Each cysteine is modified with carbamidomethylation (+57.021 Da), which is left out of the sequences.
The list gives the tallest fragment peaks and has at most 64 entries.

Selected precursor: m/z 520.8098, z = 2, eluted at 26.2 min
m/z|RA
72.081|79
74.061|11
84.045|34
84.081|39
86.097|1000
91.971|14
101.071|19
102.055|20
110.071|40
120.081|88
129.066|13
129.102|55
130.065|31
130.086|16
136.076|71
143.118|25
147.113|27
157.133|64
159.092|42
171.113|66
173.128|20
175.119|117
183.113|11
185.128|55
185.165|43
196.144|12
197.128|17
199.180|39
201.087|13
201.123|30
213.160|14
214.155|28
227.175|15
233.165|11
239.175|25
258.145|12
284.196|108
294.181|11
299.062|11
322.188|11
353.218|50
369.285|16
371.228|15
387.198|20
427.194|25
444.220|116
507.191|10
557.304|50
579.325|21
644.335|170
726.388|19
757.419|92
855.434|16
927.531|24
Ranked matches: {"IGIISIGPDR": 0.99}
Modifications: none
Mass error: +2.4 ppm
Cleavages seen: 8 of 9
Residues whose order the peaks leave open: P8-D9
Explained peaks:
86.097: Imm-L/I
644.335: y6
175.119: y1
444.220: y4
284.196: b3
757.419: y7
171.113: b2
557.304: y5
199.180: II-CO internal
201.123: IS internal
143.118: a2
427.194: y4-NH3
927.531: y9
173.128: IS-CO internal
387.198: y3
371.228: GIIS internal
227.175: II internal
258.145: SIG internal
183.113: IS-H2O internal

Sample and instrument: Proteolytic enzyme: trypsin. Instrument: Q Exactive, HCD.